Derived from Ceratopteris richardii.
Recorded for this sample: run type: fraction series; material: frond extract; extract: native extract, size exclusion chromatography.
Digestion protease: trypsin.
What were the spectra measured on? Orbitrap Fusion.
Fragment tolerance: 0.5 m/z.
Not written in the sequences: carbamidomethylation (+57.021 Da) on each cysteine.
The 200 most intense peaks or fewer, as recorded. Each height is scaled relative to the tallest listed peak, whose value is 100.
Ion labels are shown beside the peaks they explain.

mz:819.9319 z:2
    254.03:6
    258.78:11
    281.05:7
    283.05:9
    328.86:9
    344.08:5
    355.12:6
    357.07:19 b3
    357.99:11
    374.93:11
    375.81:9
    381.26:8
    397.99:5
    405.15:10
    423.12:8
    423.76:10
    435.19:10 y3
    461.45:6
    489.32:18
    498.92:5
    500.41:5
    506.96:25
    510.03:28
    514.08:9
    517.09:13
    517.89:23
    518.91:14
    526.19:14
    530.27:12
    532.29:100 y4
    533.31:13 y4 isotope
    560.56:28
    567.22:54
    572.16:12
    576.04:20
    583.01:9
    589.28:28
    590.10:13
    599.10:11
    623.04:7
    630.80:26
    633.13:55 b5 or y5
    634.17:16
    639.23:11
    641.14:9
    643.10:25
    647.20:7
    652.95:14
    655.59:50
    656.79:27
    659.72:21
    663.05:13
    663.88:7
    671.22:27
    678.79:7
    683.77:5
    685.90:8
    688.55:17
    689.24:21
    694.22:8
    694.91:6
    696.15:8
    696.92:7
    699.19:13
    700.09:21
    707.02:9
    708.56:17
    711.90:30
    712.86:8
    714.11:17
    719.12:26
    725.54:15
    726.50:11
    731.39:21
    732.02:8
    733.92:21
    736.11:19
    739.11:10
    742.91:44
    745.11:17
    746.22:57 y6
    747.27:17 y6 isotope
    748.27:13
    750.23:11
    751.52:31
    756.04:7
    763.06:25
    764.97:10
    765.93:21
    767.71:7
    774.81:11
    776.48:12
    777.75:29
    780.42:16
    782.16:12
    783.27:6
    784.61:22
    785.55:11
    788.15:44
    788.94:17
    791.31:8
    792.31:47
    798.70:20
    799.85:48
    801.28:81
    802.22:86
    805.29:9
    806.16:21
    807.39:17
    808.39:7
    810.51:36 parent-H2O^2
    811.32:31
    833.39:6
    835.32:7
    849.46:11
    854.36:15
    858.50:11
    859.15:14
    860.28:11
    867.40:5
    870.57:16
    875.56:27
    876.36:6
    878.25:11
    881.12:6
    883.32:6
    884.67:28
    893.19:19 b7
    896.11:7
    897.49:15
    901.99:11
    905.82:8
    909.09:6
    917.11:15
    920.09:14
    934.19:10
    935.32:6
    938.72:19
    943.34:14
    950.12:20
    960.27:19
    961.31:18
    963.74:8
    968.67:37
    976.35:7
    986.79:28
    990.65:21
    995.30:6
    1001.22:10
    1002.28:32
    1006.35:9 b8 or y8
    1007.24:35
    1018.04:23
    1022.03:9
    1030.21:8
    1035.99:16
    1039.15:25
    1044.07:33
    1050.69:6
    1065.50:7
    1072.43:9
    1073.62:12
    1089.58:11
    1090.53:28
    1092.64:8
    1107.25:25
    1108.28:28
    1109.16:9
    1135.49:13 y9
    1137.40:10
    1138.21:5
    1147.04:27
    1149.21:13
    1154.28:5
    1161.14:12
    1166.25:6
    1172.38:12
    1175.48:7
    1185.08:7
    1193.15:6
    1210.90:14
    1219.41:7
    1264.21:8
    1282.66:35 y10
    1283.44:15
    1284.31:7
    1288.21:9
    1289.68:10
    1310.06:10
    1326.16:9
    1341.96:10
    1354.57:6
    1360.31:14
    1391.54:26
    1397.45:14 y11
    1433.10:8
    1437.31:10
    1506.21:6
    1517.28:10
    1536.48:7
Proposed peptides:
- LQDFEM[+15.9949]ILTPLFR, 90%
Modifications: oxidation on M6; Molecular formula: C76H119N17O21S; Calculated mass: 1637.8487 Da; Intensity explained: 12%; Bonds covered: 6 of 12; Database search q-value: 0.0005; From protein: assimilatory sulfite reductase (ferredoxin) (KP509_16G077400, A0A8T2T4Q0); Residues: 579-591; Protein's organism: Ceratopteris richardii; Residues the ladder does not order: L1-Q2, E5-I7, L8-T9, L11-R13